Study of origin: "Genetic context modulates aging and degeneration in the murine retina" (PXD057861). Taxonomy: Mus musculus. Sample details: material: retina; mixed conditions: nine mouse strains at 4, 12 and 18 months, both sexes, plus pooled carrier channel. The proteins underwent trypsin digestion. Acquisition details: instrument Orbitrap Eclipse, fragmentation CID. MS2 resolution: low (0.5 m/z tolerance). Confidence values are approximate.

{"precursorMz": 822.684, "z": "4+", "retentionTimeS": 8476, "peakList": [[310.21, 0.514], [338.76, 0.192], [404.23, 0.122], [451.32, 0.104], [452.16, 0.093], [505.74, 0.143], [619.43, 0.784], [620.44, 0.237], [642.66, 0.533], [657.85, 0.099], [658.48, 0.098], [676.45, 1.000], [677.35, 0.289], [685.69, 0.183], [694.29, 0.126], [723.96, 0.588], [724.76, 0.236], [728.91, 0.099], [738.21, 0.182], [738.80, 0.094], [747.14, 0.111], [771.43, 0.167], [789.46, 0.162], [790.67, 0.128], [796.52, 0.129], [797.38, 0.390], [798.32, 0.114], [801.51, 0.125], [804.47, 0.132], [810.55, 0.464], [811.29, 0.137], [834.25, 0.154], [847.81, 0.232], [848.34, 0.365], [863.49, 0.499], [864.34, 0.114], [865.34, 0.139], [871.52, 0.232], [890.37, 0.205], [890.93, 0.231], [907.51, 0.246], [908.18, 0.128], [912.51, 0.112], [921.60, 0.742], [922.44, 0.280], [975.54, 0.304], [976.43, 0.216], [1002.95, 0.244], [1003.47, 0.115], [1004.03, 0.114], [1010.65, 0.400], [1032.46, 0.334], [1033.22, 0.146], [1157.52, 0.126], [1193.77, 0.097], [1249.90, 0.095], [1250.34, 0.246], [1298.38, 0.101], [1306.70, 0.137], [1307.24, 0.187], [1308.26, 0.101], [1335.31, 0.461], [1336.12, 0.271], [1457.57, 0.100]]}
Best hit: [TMTpro]-VSDSGLFFDDSYGFYPGQVLIGPAK[TMTpro]
How sure: almost certain
Modified residues: a TMTpro tag on the N-terminus and a TMTpro tag on K25
Explained intensity: 63%
Source protein: (E3-independent) E2 ubiquitin-conjugating enzyme UBE2O (Ube2o, Q6ZPJ3)
Precursor neutral mass: 3286.707 Da
Termini: one end was not made by the enzyme
Peak annotations:
| m/z | ion |
|---|---|
| 310.21 | y3++ |
| 338.76 | y4++ |
| 404.23 | b1+ |
| 451.32 | y1+ |
| 619.43 | y3+ |
| 620.44 | y3+ isotope |
| 642.66 | y10++ |
| 658.48 | y4-H2O+ |
| 676.45 | y4+ |
| 677.35 | y4+ isotope |
| 723.96 | y11++ |
| 771.43 | y5-H2O+ |
| 789.46 | y5+ |
| 797.38 | y12++ |
| 810.55 | b12-H2O++ |
| 848.34 | b13++ |
| 863.49 | b6+ |
| 864.34 | b6+ isotope |
| 907.51 | y14++ |
| 912.51 | b14-H2O++ |
| 921.60 | b14++ |
| 1002.95 | b15++ |
| 1010.65 | b7+ |
| 1157.52 | b8+ |
| 1193.77 | b19++ |
| 1250.34 | b20++ |
| 1298.38 | y21++ |
| 1306.70 | b21++ |
| 1335.31 | b22++ |